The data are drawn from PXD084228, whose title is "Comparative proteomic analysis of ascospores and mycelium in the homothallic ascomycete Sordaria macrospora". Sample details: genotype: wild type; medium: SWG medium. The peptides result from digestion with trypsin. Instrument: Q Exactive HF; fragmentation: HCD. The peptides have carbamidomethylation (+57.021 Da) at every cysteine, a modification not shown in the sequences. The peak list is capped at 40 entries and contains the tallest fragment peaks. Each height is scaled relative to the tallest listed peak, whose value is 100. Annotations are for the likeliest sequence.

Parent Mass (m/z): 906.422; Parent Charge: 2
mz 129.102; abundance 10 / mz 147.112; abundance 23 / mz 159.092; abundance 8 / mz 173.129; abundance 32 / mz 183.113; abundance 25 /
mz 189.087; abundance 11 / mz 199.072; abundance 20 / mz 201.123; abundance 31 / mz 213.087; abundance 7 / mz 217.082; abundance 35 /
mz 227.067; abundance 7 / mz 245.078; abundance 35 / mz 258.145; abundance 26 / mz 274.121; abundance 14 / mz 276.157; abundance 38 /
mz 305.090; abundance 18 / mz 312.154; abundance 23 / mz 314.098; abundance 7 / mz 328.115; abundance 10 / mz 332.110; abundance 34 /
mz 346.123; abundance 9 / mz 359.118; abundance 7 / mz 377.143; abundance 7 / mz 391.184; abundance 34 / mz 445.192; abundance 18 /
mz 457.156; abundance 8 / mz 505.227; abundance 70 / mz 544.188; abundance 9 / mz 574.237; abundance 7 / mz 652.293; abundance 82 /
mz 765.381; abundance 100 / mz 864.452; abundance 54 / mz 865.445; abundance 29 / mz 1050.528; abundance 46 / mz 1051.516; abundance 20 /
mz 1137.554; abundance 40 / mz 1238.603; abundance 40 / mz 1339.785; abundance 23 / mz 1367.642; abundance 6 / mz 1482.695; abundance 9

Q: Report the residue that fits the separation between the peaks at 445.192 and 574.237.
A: The gap comes to 129.045. The residue that fits is glutamate (E), residue mass 129.043.

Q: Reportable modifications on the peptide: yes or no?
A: Modifications to report: none.

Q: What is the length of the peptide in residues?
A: 15 amino acid residues.

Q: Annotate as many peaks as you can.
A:
* 765.38 = y6
* 652.29 = y5
* 505.23 = y4
* 864.45 = y7
* 1050.53 = y8
* 1238.60 = y10
* 1137.55 = y9
* 276.16 = y2
* 217.08 = int(SE)
* 245.08 = int(ED)
* 332.11 = int(SED)
* 391.18 = y3
* 173.13 = a2
* 201.12 = b2
* 258.15 = y2-H2O
* 183.11 = b2-H2O
* 147.11 = y1
* 312.15 = b3-H2O
* 199.07 = int(SE-H2O)
* 445.19 = b4
* 274.12 = int(SW)
* 189.09 = int(TS)
* 129.10 = y1-H2O
* 328.12 = int(DET-H2O)
* 1482.70 = y12
* 346.12 = int(DET)
* 159.09 = immonium W
* 359.12 = int(NDE)
* 227.07 = int(ED-H2O)
* 574.24 = b5
* 314.10 = int(SED-H2O)
* 1367.64 = y11

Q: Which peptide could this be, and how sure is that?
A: LSEDETSWVLFNDEK
Probability: 0.99
Lower-ranked matches: none found

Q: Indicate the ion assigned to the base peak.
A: The annotation at m/z 765.381 is y6, which stands for the last 6 residues (LFNDEK), charge 1+.

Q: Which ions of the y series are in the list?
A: y1, y2, y3, y4, y5, y6, y7, y8, y9, y10, y11 and y12.

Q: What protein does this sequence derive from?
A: Ubiquitin carboxyl-terminal hydrolase (SMACR_09023, A0A8S8ZXH7), residues 752 to 766.